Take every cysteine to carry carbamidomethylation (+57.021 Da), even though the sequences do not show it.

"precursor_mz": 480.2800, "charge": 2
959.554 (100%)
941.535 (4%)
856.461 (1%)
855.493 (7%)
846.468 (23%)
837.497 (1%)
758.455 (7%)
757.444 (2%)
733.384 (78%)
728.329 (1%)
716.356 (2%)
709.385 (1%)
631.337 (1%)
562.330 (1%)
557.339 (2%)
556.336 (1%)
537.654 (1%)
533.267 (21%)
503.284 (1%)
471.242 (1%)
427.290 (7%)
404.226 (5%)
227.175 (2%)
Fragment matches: 959.55 precursor+ | 733.38 y5+ | 846.47 y6+ | 533.27 y4+ | 427.29 b3+ | 404.23 y3+ | 227.18 b2+ | 716.36 y5-NH3+ | 556.34 b4+
Call: IIK(+72.02)ETQR (75%) / something else (25%)

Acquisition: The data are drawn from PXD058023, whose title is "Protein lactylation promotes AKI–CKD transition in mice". The sample under study is from Mus musculus. Kidney tissue ground in liquid nitrogen and lysed in 8 M urea with deacetylase inhibitors (NAM, TSA). Proteins reduced with DTT, alkylated with iodoacetamide and digested with trypsin. Lactyl-lysine peptides enriched, analysed by LC-MS/MS on a timsTOF Pro. The sample was digested using trypsin. Instrument for these spectra: timsTOF Pro. Fragment peaks have been charge-reduced to 1+ wherever their charge could be determined.